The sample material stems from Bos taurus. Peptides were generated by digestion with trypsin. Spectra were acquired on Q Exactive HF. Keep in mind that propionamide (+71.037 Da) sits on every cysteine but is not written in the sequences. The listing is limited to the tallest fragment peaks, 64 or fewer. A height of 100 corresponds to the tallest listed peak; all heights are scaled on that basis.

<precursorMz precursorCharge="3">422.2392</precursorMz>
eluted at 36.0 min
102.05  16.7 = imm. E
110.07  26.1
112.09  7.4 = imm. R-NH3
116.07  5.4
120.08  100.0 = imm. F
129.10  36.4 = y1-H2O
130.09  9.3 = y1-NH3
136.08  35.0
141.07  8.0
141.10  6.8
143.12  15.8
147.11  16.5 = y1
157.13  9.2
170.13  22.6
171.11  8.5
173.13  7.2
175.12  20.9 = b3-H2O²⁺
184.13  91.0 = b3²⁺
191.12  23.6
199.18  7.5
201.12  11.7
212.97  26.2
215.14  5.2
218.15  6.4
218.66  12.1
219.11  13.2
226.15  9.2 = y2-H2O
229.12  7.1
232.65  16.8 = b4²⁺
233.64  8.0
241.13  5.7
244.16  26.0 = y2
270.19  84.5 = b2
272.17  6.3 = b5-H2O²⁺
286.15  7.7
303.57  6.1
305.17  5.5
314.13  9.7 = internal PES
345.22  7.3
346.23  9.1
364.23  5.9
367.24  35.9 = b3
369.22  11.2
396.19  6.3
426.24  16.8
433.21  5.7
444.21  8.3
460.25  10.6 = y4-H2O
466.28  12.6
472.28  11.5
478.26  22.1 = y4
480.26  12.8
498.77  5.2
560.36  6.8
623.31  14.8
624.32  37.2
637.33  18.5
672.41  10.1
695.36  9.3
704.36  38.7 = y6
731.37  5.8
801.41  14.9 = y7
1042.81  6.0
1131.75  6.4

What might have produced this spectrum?
1. RLPPPPESFPK - confident, 99%

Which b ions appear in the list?
b2, b3 and b4.